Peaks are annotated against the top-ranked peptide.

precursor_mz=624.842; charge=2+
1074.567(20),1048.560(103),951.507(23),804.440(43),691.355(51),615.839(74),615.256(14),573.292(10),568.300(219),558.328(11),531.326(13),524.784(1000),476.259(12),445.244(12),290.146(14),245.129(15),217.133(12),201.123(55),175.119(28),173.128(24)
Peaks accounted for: 175.119 -> y1 +R; 290.146 -> y2 +D; 531.326 -> y4 +LK; 691.355 -> y5 +C(+57.02); 804.440 -> y6 +L; 951.507 -> y7 +F; 476.259 -> y7 2+; 1048.560 -> y8 +P; 524.784 -> y8 2+; 568.300 -> y9 2+ +S; 201.123 -> b2 +IS; 445.244 -> b4 +PF; 558.328 -> b5 +L; 1074.567 -> b9; 173.128 -> a2; 615.839 -> parent-H2O 2+; 217.133 -> int(PF-CO); 245.129 -> int(PF)
Peptide candidates: {"ISPFLC(+57.02)LKDR": "firm"}
Formula: C56H93N15O15S | Calculated monoisotopic mass: 1247.6696 Da | Matched intensity: 99% | Cleavages seen: 8 of 9 | Order not fixed by the main ion series: L7-K8

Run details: The sample: run type: standard. Ions fragmented via HCD. Origin: chemical peptide synthesis.